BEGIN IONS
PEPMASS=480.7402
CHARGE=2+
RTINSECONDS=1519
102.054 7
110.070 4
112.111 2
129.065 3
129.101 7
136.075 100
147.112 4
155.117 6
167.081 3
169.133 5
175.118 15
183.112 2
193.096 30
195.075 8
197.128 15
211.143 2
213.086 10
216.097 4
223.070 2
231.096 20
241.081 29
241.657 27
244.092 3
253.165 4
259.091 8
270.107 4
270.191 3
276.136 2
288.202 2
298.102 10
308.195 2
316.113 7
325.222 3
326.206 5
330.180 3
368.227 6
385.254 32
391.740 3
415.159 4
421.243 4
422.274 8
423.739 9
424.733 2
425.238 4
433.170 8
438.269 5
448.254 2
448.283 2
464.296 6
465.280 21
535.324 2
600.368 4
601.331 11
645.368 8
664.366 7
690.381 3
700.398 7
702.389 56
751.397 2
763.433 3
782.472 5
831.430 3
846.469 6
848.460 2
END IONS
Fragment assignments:
175.118	y_1
288.202	y_2
385.254	y_3
241.657	y_4²⁺
645.368	y_5
702.389	y_6
831.430	y_7
259.091	b_2
316.113	b_3
270.191	y_2-H2O
368.227	y_3-NH3
464.296	y_4-H2O
465.280	y_4-NH3
241.081	b_2-H2O
298.102	b_3-H2O
102.054	a_1
231.096	a_2
211.143	internal PI
308.195	internal PPI
136.075	imm. Y
Possible peptides:
1) EEGYPPIR (99%)
Modified residues: none
Mass error: -5.6 ppm
Matched intensity: 61%
Cleavages seen: 7 of 7
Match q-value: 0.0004
Protein: 3-phosphoshikimate 1-carboxyvinyltransferase (aroA, A5FMM6)
Protein's organism: Flavobacterium johnsoniae
Order taken from the database: none

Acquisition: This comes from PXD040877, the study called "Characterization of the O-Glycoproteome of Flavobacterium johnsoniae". Origin (species): Flavobacterium johnsoniae UW101. Sample conditions: strain: UW101; material: soluble fraction; extract: SDS-PAGE gel bands, trypsin digest. The protease used was trypsin. The measurements were made on Orbitrap Fusion Lumos.